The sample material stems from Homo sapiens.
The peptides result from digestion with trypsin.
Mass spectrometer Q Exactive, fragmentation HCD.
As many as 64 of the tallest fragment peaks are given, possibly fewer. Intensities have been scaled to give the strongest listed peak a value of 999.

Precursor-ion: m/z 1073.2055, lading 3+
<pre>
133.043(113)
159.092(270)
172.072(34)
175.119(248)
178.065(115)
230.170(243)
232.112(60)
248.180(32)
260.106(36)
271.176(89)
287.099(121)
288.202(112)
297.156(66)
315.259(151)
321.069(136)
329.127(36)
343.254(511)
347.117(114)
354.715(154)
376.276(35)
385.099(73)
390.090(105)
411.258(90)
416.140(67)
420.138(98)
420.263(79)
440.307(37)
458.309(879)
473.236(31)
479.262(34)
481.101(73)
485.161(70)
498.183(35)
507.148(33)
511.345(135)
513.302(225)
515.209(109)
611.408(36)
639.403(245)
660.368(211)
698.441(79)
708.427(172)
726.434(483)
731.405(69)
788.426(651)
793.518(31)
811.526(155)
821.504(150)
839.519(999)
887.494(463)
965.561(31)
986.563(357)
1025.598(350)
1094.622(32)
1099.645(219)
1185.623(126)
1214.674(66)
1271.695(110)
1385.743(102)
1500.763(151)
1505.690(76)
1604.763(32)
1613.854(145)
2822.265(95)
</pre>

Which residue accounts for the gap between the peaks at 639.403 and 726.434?
The difference is 87.031, which corresponds to serine (S), residue mass 87.032.

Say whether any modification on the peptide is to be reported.
The answer is yes: a TMT 6/10/11-plex tag on the N-terminus, carbamidomethylation on C8, carbamidomethylation on C9 and carbamidomethylation on C10.

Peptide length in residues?
The peptide has 27 residues.

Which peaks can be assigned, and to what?
imm C(cam) at 133.043 | imm W at 159.092 | int NG at 172.072 | y1 at 175.119 | intact tag at 230.170 | int C(cam)V-CO at 232.112 | int C(cam)V at 260.106 | y2-NH3 at 271.176 | int DNG at 287.099 | y2 at 288.202 | int PAQ at 297.156 | a1 at 315.259 | int C(cam)C(cam) at 321.069 | b1 at 343.254 | int WC(cam) at 347.117 | int C(cam)C(cam)V at 420.138 | b2 at 440.307 | y4 at 458.309 | int C(cam)C(cam)C(cam) at 481.101 | int WC(cam)C(cam) at 507.148 | b3 at 511.345 | a4 at 611.408 | b4 at 639.403 | y6 at 660.368 | a5 at 698.441 | b5-H2O at 708.427 | b5 at 726.434 | y7 at 731.405 | y8 at 788.426 | a6 at 811.526 | b6-H2O at 821.504 | b6 at 839.519 | y9 at 887.494 | y10 at 986.563 | b7 at 1025.598 | y11 at 1099.645 | b8 at 1185.623 | y12 at 1214.674 | y13 at 1271.695 | y14 at 1385.743 | y15 at 1500.763 | b10 at 1505.690 | b11 at 1604.763 | y16 at 1613.854

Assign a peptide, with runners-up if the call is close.
(tmt)-LPAQSIWC(cam)C(cam)C(cam)VLDNGDIVVGASDGIIR
Confidence: 99%

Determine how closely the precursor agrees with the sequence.
Theoretical m/z 1073.2050; mass error +0.4 ppm.

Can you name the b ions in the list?
b1, b2, b3, b4, b5, b6, b7, b8, b10 and b11.

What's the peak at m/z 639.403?
Peak at m/z 639.403, assigned b4: the first 4 residues (LPAQ), charge 1+.

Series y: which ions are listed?
y1, y2, y4, y6, y7, y8, y9, y10, y11, y12, y13, y14, y15 and y16.